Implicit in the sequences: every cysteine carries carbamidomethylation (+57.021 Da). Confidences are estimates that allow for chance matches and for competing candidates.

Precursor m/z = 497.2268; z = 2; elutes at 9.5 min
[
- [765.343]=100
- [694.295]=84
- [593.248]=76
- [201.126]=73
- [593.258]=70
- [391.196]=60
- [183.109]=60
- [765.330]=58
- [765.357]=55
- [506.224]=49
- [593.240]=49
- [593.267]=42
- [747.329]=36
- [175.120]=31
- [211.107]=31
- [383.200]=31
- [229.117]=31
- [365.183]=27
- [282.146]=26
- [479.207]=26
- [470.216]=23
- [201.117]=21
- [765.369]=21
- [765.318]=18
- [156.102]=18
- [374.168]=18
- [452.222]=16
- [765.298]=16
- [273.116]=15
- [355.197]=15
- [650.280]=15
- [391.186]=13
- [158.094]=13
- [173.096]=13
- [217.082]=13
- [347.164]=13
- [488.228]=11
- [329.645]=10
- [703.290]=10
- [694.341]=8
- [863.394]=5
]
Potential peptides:
* EVATSDTDR (99%)
Mods: none; Intensity explained: 56%; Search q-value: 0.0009; Residues the ladder does not order: E1-V2, T7-D8
Assigned peaks:
* 765.343 = y7
* 694.295 = y6
* 593.248 = y5
* 201.126 = a2
* 391.196 = y3
* 506.224 = y4
* 747.329 = y7-H2O
* 175.120 = y1
* 211.107 = b2-H2O
* 383.200 = b4-H2O
* 229.117 = b2
* 282.146 = b3-H2O
* 470.216 = b5-H2O
* 374.168 = y3-NH3
* 273.116 = y2-NH3
* 158.094 = y1-NH3
* 173.096 = internal-AT
* 217.082 = internal-DT
* 488.228 = b5

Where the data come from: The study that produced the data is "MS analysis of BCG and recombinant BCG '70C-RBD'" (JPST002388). Conditions of this sample: organism: Mycobacterium bovis BCG; medium: Sauton medium; extract: SDS-PAGE gel band, in-gel trypsin digest. The peptides come from proteins digested with trypsin. Measured on TripleTOF 5600.